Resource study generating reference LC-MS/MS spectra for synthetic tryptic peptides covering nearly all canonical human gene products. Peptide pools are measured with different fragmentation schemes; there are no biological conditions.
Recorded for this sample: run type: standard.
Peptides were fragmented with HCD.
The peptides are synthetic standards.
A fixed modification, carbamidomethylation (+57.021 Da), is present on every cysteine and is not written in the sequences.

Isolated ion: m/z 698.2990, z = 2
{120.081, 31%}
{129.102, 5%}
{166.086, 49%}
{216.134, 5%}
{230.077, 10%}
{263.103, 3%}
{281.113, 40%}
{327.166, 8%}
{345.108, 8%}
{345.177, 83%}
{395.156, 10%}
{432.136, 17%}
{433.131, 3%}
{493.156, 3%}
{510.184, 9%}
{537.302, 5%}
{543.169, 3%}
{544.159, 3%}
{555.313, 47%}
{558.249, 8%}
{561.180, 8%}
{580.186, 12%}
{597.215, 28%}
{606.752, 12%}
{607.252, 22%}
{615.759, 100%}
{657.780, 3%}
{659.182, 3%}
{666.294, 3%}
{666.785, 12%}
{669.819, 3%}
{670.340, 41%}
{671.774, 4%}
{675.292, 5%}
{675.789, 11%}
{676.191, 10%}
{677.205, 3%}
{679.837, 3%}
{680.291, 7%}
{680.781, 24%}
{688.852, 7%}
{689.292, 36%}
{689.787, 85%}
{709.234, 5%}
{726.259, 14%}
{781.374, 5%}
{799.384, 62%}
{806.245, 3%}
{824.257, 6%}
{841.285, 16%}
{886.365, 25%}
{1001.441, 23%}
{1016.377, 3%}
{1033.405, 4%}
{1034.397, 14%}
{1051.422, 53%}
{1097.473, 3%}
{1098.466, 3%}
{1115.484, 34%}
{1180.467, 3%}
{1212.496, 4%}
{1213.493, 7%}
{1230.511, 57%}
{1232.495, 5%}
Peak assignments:
166.086	y_1+ +F
281.113	y_2+ +D
395.156	y_3+ +N
510.184	y_4+ +D
597.215	y_5+ +S
726.259	y_6+ +E
841.285	y_7+ +D
1051.422	y_9+ +PL
1180.467	y_10+ +E
216.134	b_2+ +KS
345.177	b_3+ +E
555.313	b_5+ +PL
670.340	b_6+ +D
799.384	b_7+ +E
1001.441	b_9+ +SD
1115.484	b_10+ +N
558.249	b_10++
1230.511	b_11+ +D
615.759	b_11++
263.103	y_2-H2O+
493.156	y_4-NH3+
580.186	y_5-NH3+
709.234	y_6-NH3+
824.257	y_7-NH3+
1033.405	y_9-H2O+
1034.397	y_9-NH3+
327.166	b_3-H2O+
537.302	b_5-H2O+
781.374	b_7-H2O+
1097.473	b_10-H2O+
1098.466	b_10-NH3+
1212.496	b_11-H2O+
1213.493	b_11-NH3+
606.752	b_11-H2O++
607.252	b_11-NH3++
689.292	p-H2O++
689.787	p-NH3++
230.077	int(DN)
432.136	int(SDND)
120.081	F immonium
Candidate: KSEPLDESDNDF 99%
Formula: C58H86N14O26 | Calculated mass: 1394.5838 Da | Precursor mass error: -0.2 ppm | Share of listed intensity explained: 86% | Order not fixed by the main ion series: K1-S2, P4-L5